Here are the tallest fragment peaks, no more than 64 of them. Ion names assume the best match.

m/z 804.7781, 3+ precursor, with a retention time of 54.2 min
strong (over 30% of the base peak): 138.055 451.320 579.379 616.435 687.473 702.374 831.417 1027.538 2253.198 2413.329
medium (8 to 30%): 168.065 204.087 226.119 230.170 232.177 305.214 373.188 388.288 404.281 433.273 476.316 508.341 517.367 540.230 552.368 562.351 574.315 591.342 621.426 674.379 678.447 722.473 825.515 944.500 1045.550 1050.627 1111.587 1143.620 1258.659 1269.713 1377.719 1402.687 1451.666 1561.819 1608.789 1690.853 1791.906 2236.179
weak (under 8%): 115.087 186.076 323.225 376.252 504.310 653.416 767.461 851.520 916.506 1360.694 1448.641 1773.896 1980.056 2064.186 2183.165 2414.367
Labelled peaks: 451.320: y1+ +K(tmtpro) | 508.341: y2+ +G | 621.426: y3+ +I | 722.473: y4+ +T | 851.520: y5+ +E | 1143.620: y7+ +YE | 1258.659: y8+ +D | 1980.056: y12+ | 433.273: b1+ +(tmtpro)-Q | 504.310: b2+ +A | 591.342: b3+ +S | 1269.713: b6+ +MK(tmtpro)D | 1561.819: b8+ +YE | 1690.853: b9+ +E | 1791.906: b10+ +T | 574.315: b3-NH3+ | 1773.896: b10-H2O+ | 476.316: a2+ | 305.214: tag ion
Call: (tmtpro)-QASMK(tmtpro)DYEETIGK(tmtpro)
Confidence in the match: 99%
Alternative assignments: nothing close
Mods: a TMTpro tag on the N-terminus, a TMTpro tag on K5 and a TMTpro tag on K13 | Elemental formula: C87[13C]21H177N19[15N]6O33S | Calculated monoisotopic mass: 2411.3188 Da | Mass error: -2.6 ppm | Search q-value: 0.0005 | Protein's organism: Rattus norvegicus | Measured neutral mass: 2411.312 Da | Order taken from the database: M4-K5, Y7-E8

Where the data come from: Sample: Rattus norvegicus. Sample details: material: hippocampus; time: aged (70 weeks old at start); tmt mix: ethanol gavage and water gavage rats; fraction: 2. The proteins underwent trypsin digestion. Acquired on Q Exactive HF.